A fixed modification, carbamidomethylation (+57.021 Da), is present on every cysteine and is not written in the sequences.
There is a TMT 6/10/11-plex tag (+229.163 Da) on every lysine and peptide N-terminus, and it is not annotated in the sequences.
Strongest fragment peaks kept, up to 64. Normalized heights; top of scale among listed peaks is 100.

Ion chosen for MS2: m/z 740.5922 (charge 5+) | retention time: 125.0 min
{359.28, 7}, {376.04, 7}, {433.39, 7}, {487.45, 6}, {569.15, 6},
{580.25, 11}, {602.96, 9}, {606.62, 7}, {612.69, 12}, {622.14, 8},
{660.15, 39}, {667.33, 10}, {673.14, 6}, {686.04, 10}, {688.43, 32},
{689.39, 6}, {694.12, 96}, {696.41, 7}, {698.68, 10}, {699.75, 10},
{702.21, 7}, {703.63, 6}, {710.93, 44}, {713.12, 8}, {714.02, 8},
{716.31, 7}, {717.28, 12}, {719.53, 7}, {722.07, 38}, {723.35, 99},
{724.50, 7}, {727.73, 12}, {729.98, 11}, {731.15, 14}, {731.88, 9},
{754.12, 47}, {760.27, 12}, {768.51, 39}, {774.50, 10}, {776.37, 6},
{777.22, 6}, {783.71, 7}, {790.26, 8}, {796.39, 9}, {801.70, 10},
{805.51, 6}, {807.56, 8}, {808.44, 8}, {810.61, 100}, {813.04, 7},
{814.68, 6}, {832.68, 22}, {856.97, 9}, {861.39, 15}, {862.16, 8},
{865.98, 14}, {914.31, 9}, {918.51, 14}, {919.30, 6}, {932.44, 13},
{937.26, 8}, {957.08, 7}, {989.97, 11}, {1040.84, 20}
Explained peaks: 433.39 y2, 580.25 y3, 602.96 y8++, 660.15 b15+++, 694.12 y15+++, 710.93 y10++, 717.28 y4, 722.07 b16+++, 731.88 y16+++, 754.12 b11++, 768.51 y11++, 810.61 b12++, 832.68 b19+++, 865.98 y19+++, 918.51 y13++, 932.44 b14++, 989.97 b15++, 1040.84 y15++ or b24+++
Match: QVFGQTTIHQHIPFNWDSEFVQLHFGK
Conf.: 0.99
Molecular formula: C168[13C]8H254N42[15N]2O44 | Monoisotopic mass: 3697.9200 Da | Error: +1.3 ppm | Cleavages seen: 11 of 26 | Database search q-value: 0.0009 | Taxon: Homo sapiens | Stretches of unproven order: Q1-I8, H9-H11, P13-F14, S18-E19, F20-L23, G26-K27

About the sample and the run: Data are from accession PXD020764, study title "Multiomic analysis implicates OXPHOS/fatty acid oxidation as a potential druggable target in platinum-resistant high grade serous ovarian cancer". The specimen is from Homo sapiens. Sample details: material: cells; health: high grade serous ovarian cancer; extract: acetyl-lysine peptide enrichment (acetylome); multiplexed conditions: cell line pairs (platinum-sensitive and resistant), carboplatin 8 h, 24 h or vehicle, plus bridge channel. For digestion, trypsin was used. How were the spectra acquired? On Orbitrap Fusion, using CID. Expect fragment mass errors of up to 0.5 m/z.